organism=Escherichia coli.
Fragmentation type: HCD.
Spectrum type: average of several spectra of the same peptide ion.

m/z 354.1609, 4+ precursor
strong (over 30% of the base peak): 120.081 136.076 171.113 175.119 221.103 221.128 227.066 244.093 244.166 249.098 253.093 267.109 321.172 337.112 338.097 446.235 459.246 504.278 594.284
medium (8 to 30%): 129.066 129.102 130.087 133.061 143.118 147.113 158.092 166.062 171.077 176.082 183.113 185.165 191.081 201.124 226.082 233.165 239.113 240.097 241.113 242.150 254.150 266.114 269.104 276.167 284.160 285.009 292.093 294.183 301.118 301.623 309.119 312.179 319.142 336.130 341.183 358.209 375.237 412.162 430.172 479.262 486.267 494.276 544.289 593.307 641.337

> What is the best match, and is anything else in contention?
#1 EHYPDMHEVTR (almost certain)

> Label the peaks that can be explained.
[(136.076, "imm. Y"), (158.092, "y1-17"), (175.119, "y1"), (239.113, "a2"), (249.098, "b2-18"), (267.109, "b2"), (276.167, "y2"), (321.172, "y5^2"), (358.209, "y3-17"), (375.237, "y3"), (412.162, "b3-18"), (430.172, "b3"), (486.267, "y4-18"), (504.278, "y4"), (641.337, "y5")]

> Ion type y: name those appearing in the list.
y1, y2, y3, y4 and y5.